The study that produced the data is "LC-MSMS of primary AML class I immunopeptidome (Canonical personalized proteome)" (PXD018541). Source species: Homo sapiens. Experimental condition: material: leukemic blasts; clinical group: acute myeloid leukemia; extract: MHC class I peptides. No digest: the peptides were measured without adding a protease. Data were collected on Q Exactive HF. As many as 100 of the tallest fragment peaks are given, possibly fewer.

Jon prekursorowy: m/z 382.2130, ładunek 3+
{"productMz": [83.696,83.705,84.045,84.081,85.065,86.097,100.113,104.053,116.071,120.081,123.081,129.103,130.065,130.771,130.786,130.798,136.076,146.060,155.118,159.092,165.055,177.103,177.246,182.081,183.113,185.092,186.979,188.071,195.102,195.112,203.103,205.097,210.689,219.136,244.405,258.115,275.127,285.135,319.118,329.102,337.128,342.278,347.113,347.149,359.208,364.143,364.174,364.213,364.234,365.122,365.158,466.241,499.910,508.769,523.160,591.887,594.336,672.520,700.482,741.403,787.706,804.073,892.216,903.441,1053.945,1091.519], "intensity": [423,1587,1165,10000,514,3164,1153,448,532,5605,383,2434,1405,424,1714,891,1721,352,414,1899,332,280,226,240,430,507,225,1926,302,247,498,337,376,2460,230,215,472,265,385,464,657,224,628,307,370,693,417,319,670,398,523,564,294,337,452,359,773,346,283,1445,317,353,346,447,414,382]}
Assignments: 84.045 Imm-Q-NH3, 84.081 Imm-K-NH3, 120.081 b3-H2O++, 136.076 Imm-Y, 182.081 y1, 183.113 b2-NH3, 466.241 y3, 508.769 y8++, 594.336 y4, 741.403 y5
Candidate sequences:
- KAGFFKRQY (confident)
Modifications: none | Calculated monoisotopic mass: 1143.6189 Da | Error: -1.5 ppm | Bonds covered: 5 of 8 | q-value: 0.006 | Stretches of unproven order: A2-F4, R7-Q8